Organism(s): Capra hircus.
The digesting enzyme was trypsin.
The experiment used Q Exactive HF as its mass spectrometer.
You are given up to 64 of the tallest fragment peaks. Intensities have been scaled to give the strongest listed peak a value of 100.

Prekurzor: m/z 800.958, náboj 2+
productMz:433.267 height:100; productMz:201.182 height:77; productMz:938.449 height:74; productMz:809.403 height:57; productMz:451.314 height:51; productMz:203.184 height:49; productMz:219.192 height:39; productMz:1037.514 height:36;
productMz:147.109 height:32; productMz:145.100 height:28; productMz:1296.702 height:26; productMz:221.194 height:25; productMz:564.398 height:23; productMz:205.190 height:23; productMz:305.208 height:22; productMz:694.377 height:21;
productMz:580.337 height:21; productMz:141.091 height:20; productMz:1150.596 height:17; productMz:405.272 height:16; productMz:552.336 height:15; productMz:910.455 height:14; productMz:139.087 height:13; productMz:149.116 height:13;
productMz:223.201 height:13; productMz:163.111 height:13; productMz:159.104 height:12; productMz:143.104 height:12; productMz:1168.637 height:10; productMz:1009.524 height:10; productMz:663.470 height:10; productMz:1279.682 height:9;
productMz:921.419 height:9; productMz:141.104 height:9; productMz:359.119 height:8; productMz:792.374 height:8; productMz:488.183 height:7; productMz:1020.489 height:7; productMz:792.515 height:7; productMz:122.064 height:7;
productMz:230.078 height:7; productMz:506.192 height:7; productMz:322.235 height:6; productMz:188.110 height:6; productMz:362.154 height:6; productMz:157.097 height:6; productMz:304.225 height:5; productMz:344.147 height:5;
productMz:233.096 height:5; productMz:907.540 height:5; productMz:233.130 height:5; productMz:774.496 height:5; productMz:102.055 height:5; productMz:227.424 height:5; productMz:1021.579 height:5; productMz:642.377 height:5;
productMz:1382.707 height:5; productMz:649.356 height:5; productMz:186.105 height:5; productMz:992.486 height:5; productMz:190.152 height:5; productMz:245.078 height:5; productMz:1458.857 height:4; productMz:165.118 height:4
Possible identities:
#1 (itraq8)-QFNDEVLK(itraq8) (99%)
Modifications: an iTRAQ 8-plex tag on the N-terminus and an iTRAQ 8-plex tag on K8; Elemental formula: C58[13C]14H117N17[15N]2O21; Matched intensity: 52%; Precursor neutral mass: 1599.901 Da
Annotated peaks:
  433.267 b1
  938.449 b5
  809.403 b4
  451.314 y1
  1037.514 b6
  564.398 y2
  305.208 intact tag
  694.377 b3
  580.337 b2
  1150.596 b7
  405.272 a1
  552.336 a2
  910.455 a5
  1168.637 y7
  1009.524 a6
  663.470 y3
  921.419 b5-NH3
  359.119 NDE internal
  792.374 b4-NH3
  1020.489 b6-NH3
  792.515 y4
  907.540 y5
  774.496 y4-H2O
  102.055 imm(E)
  1021.579 y6
  245.078 DE internal